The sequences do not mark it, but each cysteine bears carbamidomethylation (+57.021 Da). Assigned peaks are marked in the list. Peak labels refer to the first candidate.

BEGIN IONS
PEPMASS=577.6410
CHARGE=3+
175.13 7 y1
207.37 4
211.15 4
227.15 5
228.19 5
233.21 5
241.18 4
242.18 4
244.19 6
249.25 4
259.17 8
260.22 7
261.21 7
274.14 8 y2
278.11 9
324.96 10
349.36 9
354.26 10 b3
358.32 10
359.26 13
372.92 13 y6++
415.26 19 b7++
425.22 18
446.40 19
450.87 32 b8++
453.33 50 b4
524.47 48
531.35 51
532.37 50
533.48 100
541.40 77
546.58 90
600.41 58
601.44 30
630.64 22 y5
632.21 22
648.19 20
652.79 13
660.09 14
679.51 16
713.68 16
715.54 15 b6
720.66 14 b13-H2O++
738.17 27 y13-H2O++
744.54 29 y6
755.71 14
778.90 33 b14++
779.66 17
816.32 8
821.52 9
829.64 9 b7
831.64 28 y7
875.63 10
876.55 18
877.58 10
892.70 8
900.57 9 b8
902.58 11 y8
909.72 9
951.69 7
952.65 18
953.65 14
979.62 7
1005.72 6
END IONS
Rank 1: [Delta:H(2)C(2)]-VLDVVYNASNNELVR
Certainty: speculative
Close rivals: -

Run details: Material from Arabidopsis thaliana was analysed. Protease for the digest: trypsin. Measurements were performed with LTQ Orbitrap Velos as the instrument. Expect fragment mass errors of up to 0.5 m/z.